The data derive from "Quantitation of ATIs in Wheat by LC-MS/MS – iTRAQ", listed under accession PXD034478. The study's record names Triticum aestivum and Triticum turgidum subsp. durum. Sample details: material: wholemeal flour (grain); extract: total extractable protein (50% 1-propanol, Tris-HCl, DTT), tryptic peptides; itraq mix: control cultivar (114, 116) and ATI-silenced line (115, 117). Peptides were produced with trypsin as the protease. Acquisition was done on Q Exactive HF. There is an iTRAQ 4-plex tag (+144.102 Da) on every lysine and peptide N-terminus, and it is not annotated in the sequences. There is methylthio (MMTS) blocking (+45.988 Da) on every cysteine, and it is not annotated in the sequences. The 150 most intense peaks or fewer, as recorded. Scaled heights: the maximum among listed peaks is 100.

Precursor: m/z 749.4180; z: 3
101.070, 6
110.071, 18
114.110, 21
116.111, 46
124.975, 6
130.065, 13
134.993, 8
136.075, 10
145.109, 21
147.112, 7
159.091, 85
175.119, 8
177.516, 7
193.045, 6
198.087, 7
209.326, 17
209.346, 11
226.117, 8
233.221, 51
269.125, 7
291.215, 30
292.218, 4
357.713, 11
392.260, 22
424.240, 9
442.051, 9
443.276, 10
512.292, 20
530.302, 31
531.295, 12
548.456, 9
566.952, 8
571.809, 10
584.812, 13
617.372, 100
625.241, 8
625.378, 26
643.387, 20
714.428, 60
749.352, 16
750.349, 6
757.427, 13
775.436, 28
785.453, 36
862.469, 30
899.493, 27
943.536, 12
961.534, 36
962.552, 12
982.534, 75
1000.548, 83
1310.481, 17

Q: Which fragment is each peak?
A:
291.215	y1+
392.260	y2+
617.372	y4+
775.436	y6+
862.469	y7+
961.534	y8+
443.276	b3+
530.302	b4+
643.387	b5+
714.428	b6+
785.453	b7+
899.493	b8+
1000.548	b9+
757.427	y6-H2O+
943.536	y8-H2O+
512.292	b4-H2O+
625.378	b5-H2O+
982.534	b9-H2O+
226.117	int PQ
101.070	imm(Q)
159.091	imm(W)
145.109	intact tag
114.110	reporter
116.111	reporter
292.218	y1+ isotope

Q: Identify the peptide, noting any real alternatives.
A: VQASIAANTWVVSGTPQTK, firm